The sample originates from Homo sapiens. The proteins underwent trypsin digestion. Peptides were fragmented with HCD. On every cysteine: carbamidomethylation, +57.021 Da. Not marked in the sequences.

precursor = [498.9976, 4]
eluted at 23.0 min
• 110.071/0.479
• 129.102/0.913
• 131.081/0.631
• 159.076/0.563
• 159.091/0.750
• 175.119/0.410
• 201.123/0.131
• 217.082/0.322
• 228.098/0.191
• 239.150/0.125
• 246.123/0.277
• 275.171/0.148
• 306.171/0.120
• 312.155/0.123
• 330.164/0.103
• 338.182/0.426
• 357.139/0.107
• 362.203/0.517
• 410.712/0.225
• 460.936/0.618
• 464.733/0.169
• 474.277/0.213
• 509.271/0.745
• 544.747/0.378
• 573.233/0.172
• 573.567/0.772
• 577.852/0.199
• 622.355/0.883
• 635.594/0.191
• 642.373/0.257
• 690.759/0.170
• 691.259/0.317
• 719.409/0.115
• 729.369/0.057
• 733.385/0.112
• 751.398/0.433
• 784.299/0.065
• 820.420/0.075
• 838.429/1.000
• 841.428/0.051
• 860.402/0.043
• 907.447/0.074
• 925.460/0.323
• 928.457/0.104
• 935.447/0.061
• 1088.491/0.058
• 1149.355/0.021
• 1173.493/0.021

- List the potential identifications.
  SIKYNIWCSTEHGNKR
Match confidence: 0.99

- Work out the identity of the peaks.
  imm(H) = 110.07; imm(W) = 159.09; y_1 = 175.12; b_2 = 201.12; y_5++ = 306.17; y_8++ = 464.73; y_4 = 474.28; y_9++ = 544.75; b_6 = 719.41; y_7 = 841.43; y_8 = 928.46; y_9 = 1088.49

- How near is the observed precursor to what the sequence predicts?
  Calc. m/z 498.9982, error -1.1 ppm.

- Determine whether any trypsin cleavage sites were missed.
  2 (after K3 and K15).